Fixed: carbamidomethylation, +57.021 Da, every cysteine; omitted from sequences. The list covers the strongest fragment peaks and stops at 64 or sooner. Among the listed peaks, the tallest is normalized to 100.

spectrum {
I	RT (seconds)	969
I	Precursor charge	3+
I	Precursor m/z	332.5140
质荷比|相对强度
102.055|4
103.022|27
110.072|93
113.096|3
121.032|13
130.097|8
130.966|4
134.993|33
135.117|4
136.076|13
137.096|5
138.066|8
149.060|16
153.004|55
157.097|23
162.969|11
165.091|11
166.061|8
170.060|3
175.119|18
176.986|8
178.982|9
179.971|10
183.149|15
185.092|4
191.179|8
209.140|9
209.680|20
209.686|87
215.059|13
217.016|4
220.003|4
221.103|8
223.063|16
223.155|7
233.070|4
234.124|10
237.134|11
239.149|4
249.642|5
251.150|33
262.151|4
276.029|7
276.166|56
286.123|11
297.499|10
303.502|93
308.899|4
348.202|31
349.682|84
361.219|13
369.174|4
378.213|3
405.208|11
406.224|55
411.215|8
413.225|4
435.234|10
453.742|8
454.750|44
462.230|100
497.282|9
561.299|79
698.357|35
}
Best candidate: SPLHVGETR (0.99)
Modifications: none; Elemental formula: C42H70N14O14; Theoretical neutral mass: 994.5196 Da; Mass error: +0.6 ppm; Matched intensity: 61%; Source protein: Transcription intermediary factor 1-alpha (TRIM24, O15164); Organism: Homo sapiens; Measured neutral mass: 994.520 Da
Fragment assignments:
- y1, 175.119
- y2, 276.166
- y3, 405.208
- y4, 462.230
- y5, 561.299
- y6, 698.357
- y6 2+, 349.682
- y7 2+, 406.224
- y8 2+, 454.750
- y8 3+, 303.502
- b2, 185.092
- b4, 435.234
- b8 2+, 411.215
- a2, 157.097
- internal HV-CO, 209.140
- internal LH-CO, 223.155
- internal HV, 237.134
- internal LH, 251.150
- internal PLH, 348.202
- E immonium, 102.055
- H immonium, 110.072

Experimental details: The biological source of the sample is Homo sapiens. Sample details: strain: U2OS; material: cells; extract: SUMO-modified peptides enriched; method: Q Exactive HF, unfractionated; fraction: unfractionated. Digestion protease: trypsin. The data were collected using HCD fragmentation.